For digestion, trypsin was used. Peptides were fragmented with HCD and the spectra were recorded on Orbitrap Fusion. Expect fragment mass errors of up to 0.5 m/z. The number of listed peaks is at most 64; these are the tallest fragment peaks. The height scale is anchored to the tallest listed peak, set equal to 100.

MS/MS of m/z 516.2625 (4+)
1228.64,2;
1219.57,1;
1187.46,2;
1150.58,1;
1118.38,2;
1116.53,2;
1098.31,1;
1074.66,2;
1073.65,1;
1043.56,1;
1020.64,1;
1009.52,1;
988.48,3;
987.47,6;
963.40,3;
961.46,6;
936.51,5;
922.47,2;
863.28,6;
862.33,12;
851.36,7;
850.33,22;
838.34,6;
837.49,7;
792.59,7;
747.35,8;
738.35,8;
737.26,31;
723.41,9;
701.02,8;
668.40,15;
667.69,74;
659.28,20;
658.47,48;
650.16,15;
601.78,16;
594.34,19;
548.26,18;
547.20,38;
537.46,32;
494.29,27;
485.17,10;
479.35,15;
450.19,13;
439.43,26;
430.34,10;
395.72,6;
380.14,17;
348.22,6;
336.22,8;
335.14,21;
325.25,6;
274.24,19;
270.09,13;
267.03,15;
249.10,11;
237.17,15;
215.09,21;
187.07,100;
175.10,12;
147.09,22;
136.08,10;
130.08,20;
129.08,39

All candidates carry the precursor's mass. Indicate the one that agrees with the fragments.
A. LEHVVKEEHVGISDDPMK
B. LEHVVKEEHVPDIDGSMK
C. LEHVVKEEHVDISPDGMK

It is C, LEHVVKEEHVDISPDGMK. Ion types: b and y; matched: 8 for A, 11 for B and 15 for C.

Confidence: very strong, 99%
Peak annotations: 147.09 y1, 335.14 y3, 450.19 y4, 547.20 y5, 274.24 y5 2+, 747.35 y7, 862.33 y8, 961.46 y9, 792.59 y14 2+, 380.14 b3, 479.35 b4, 658.47 b11 2+, 439.43 b11 3+, 129.08 y1-H2O, 215.09 a2, 936.51 a8, 548.26 y5 isotope, 863.28 y8 isotope